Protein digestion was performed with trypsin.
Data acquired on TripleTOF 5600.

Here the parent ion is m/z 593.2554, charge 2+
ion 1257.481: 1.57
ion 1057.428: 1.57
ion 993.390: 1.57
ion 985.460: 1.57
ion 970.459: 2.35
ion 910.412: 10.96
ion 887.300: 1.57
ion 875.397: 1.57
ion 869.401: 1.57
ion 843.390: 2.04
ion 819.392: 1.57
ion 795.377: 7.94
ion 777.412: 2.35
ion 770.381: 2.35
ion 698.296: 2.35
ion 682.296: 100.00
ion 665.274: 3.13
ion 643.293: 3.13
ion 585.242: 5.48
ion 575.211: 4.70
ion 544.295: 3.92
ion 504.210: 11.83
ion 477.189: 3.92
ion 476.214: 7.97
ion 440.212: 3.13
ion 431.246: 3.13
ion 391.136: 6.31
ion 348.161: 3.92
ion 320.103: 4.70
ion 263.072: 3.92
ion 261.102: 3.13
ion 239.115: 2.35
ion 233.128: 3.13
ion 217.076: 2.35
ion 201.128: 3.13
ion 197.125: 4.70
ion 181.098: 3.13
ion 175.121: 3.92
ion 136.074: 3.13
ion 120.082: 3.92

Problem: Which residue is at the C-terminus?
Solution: Arginine, written R.

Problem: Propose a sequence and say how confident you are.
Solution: AGM(ox)DLPYSC(cam)R
Conf.: very strong

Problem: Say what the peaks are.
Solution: 175.121 -> y1 +R, 585.242 -> y4 +YSC(cam), 682.296 -> y5 +P, 795.377 -> y6 +L, 910.412 -> y7 +D, 1057.428 -> y8 +M(ox), 391.136 -> b4, 504.210 -> b5 +L, 665.274 -> y5-NH3, 440.212 -> b5-CH4SO, 993.390 -> b9-H2O, 476.214 -> a5, 136.074 -> immonium Y

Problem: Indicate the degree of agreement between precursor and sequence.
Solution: Compared with the calculated m/z (593.2550), the error amounts to +0.7 ppm.